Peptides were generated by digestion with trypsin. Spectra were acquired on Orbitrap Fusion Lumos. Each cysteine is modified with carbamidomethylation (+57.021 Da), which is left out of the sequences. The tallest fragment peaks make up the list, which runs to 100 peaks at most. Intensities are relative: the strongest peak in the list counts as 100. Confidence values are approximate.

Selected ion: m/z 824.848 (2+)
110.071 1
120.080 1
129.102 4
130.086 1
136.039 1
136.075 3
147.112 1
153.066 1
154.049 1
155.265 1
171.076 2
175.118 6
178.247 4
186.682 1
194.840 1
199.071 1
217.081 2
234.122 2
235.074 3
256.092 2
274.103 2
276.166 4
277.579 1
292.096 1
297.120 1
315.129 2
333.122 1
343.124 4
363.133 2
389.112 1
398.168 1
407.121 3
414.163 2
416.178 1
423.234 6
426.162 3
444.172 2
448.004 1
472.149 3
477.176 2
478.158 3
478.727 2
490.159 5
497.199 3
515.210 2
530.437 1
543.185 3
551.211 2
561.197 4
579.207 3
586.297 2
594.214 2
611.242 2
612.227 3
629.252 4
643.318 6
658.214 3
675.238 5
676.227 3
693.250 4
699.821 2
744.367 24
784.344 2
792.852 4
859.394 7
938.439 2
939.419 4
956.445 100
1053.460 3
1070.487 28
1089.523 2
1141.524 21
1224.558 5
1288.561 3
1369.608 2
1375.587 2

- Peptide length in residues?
  15 residues in total.

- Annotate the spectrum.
  120.080: immonium F | 136.075: immonium Y | 175.118: y1 | 199.071: b2-H2O | 217.081: b2 | 235.074: internal SM(ox) | 256.092: b3-H2O | 274.103: b3 | 276.166: y2 | 292.096: internal GSM(ox) | 333.122: internal M(ox)AN | 343.124: b4-H2O | 363.133: internal GSM(ox)A | 398.168: internal ANPD | 407.121: internal DGSM(ox) | 423.234: y3 | 444.172: b5-CH4SO | 478.727: y8 2+ | 490.159: b5-H2O | 515.210: b6-CH4SO | 551.211: a6 | 561.197: b6-H2O | 579.207: b6 | 586.297: y4 | 629.252: b7-CH4SO | 643.318: y5 | 675.238: b7-H2O | 676.227: b7-NH3 | 693.250: b7 | 744.367: y6 | 792.852: precursor-CH4SO 2+ | 859.394: y7 | 938.439: y8-H2O | 939.419: y8-NH3 | 956.445: y8 | 1053.460: y9-NH3 | 1070.487: y9 | 1141.524: y10 | 1224.558: y11-CH4SO | 1288.561: y11 | 1375.587: y12

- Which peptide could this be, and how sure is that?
  TDGSM(ox)ANPDTGYFTR
Confidence in the match: 99%

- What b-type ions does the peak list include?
  b2, b3, b6 and b7.

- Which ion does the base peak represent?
  The ion y8 accounts for m/z 956.445: the last 8 residues (PDTGYFTR), charge 1+.

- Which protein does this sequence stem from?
  BspA family leucine-rich repeat surface protein (CTM59_03530, A0A2M8TMN9), residues 430 to 444 (not unique: other genes encoding it, 10).